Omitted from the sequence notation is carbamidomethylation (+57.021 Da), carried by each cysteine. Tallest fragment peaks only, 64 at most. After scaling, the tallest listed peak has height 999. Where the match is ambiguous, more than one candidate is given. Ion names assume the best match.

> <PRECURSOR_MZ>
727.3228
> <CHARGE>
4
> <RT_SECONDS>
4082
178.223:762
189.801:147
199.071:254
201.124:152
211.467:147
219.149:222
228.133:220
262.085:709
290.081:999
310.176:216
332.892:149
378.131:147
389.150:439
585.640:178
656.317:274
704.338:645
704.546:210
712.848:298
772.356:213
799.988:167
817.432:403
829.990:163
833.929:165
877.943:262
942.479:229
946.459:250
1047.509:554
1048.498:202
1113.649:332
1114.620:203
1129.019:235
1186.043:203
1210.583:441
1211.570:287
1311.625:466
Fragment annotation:
310.176	y2 +YK
704.338	y5 +HQE
817.432	y6 +I
946.459	y7 +E
1047.509	y8 +T
1210.583	y9 +Y
1311.625	y10 +T
656.317	y10++
712.848	y11++ +L
833.929	y12++ +K[+114.0429]
1186.043	y18++
290.081	b2 +CE
389.150	b3 +V
262.085	a2
378.131	int FDD
Putative peptide: CEVFDDEEESK[+114.0429]LTYTEIHQEYK 0.99
Modified residues: a diglycine remnant of ubiquitin on K11
Calculated mass: 2905.2600 Da
Cleavages seen: 12 of 21
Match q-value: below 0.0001
From protein: Cilia- and flagella-associated protein 36 (CFAP36, Q96G28)
Position in protein: 37-58
Species: Homo sapiens
Measured neutral mass: 2905.262 Da
Order taken from the database: C1-E2, D5-S10, H18-E20, Y21-K22

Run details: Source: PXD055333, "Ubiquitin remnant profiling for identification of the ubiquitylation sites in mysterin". The sample was obtained from Homo sapiens. Recorded for this sample: strain: HEK293T; material: cells; genotype: mysterin ATPase mutant (K2426A/K2775A) overexpression; extract: K-ε-GG ubiquitin remnant peptide enrichment. Protein digestion was performed with trypsin. Which instrument and fragmentation? Orbitrap Fusion Lumos and HCD.